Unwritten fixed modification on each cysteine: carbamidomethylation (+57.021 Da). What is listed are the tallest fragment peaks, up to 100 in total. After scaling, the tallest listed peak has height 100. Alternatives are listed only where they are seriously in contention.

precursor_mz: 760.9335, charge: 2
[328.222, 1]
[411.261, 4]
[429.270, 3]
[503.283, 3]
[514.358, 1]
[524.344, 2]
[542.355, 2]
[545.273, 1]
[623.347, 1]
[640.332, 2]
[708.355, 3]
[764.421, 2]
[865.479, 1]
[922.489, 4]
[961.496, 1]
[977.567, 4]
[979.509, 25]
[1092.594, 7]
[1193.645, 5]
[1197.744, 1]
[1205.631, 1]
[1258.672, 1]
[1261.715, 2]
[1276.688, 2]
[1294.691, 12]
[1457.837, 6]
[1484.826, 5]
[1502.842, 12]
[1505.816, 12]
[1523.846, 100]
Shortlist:
1. LLTTIGK(hib)DLDFAK | 90%
Mods: hydroxyisobutyrylation on K7
Elemental formula: C70H117N15O22
Theoretical neutral mass: 1519.8498 Da
Cleavages seen: 6 of 12
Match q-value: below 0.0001
Organism: Mus musculus
Residues whose order the peaks leave open: D8-K13
Ion assignments: 328.222: b3 | 411.261: b4-18 | 429.270: b4 | 514.358: a5 | 524.344: b5-18 | 542.355: b5 | 708.355: y6 | 922.489: y7 | 961.496: y8-18 | 979.509: y8 | 1092.594: y9 | 1193.645: y10 | 1276.688: y11-18 | 1294.691: y11

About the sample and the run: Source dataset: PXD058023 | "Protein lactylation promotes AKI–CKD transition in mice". The sample was sourced from Mus musculus. The study asks whether protein lactylation drives the transition from acute kidney injury to chronic kidney disease in mice. Severe and moderate ischemic AKI models (35 or 25 min bilateral renal ischemia) were compared, and the lactylome of kidney tissue was profiled over time after injury. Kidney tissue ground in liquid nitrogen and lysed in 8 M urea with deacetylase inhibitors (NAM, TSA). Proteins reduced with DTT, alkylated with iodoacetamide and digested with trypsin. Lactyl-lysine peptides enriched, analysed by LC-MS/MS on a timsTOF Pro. The sample: material: kidney. The digest was prepared with trypsin. Instrument of acquisition: timsTOF Pro. Where isotope peaks gave a fragment's charge, it was converted to its singly charged m/z.